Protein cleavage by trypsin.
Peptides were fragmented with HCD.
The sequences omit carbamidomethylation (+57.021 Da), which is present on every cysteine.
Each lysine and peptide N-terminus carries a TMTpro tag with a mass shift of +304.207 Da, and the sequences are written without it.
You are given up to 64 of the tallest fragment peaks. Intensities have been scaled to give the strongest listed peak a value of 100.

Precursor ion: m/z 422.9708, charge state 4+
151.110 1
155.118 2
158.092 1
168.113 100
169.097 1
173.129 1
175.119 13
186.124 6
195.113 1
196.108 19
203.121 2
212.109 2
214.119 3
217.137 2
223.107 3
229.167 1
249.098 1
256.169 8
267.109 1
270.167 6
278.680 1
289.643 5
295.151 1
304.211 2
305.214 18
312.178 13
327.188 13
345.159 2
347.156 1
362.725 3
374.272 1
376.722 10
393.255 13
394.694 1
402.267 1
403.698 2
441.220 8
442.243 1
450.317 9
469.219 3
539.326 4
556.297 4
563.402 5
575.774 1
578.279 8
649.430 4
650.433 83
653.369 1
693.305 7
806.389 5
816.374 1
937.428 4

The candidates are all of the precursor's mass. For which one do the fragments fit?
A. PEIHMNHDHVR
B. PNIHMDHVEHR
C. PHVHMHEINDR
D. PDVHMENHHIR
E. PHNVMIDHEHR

PHNVMIDHEHR, labeled E. A count of matched b and y ions gives 2 for A, 4 for B, 5 for C, 2 for D and 20 for E.

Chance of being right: 99%
Peaks accounted for: y1-NH3 = 158.092 | y1 = 175.119 | y3-H2O++ = 212.109 | b2++ = 270.167 | y4++ = 289.643 | y2-NH3 = 295.151 | intact tag = 305.214 | y2 = 312.178 | b3++ = 327.188 | internal NVM = 345.159 | y5++ = 347.156 | a1 = 374.272 | b4++ = 376.722 | y6-H2O++ = 394.694 | b1 = 402.267 | y6++ = 403.698 | y3 = 441.220 | b5++ = 442.243 | y7++ = 469.219 | b2 = 539.326 | b7++ = 556.297 | y9++ = 575.774 | y4 = 578.279 | b3 = 653.369 | y5 = 693.305 | y6 = 806.389 | y7 = 937.428